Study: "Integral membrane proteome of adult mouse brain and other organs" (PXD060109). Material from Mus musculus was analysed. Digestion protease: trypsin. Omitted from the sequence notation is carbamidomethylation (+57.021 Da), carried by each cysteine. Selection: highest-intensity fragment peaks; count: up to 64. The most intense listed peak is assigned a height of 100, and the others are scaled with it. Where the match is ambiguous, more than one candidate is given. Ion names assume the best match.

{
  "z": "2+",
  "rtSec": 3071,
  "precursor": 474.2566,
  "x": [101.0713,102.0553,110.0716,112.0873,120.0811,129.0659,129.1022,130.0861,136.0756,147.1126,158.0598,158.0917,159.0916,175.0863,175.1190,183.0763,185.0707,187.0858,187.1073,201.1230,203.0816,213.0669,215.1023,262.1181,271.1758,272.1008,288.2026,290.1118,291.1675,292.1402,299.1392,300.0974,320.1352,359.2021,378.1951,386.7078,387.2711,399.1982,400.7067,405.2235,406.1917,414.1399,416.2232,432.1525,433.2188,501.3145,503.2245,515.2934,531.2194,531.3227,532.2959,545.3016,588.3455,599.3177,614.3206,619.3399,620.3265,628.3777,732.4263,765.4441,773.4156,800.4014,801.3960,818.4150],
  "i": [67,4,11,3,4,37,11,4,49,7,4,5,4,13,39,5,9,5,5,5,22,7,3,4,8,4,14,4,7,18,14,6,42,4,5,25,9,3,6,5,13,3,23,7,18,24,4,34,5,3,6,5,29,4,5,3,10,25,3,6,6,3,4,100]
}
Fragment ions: y1 +R = 175.1190, y3 +PS = 359.2021, y4 +G = 416.2232, y5 +V = 515.2934, y6 +L = 628.3777, b2 +(fo)-GP = 183.0763, b3 +H = 320.1352, b4 +L = 433.2188, y1-NH3 = 158.0917, y4-NH3 = 399.1982, b8-H2O²⁺ = 378.1951, a3 = 292.1402, a4 = 405.2235, imm(H) = 110.0716, imm(R-NH3) = 112.0873
Likeliest peptide: (fo)-GPHLVGPSR, 0.85
Share of listed intensity explained: 28%
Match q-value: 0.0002
Protein: Ryanodine receptor 1 (Ryr1, E9PZQ0)
Observed mass: 946.499 Da